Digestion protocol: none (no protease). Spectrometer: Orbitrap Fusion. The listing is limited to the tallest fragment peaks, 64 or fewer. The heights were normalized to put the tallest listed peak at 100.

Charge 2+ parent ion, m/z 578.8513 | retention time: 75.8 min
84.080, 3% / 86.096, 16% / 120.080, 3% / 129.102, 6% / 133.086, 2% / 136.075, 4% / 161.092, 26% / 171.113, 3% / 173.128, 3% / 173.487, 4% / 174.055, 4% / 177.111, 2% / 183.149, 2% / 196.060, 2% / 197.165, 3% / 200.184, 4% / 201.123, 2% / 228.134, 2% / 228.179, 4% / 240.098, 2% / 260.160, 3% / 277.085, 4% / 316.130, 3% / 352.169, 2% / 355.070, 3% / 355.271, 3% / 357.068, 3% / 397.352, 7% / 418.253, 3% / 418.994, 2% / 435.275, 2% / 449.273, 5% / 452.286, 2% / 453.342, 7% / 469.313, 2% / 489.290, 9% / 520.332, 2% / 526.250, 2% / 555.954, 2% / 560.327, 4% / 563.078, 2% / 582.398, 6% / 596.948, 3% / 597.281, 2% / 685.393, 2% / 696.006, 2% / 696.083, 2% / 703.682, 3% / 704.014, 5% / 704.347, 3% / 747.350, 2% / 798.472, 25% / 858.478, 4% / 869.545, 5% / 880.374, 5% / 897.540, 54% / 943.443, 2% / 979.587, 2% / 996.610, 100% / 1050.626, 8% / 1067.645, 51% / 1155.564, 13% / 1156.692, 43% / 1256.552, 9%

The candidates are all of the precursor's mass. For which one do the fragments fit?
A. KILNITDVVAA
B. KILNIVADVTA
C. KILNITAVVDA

Result: A, KILNITDVVAA.

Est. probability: 99%
Assigned peaks: 84.080 is immonium K-NH3, 86.096 is immonium L/I, 161.092 is y2, 171.113 is VA internal, 228.134 is LN internal, 260.160 is y3, 355.271 is b3, 449.273 is b8(2+), 452.286 is b4-NH3, 469.313 is b4, 582.398 is b5, 798.472 is b7, 869.545 is a8, 897.540 is b8, 979.587 is b9-NH3, 996.610 is b9, 1050.626 is b10-NH3, 1067.645 is b10, 1156.692 is prec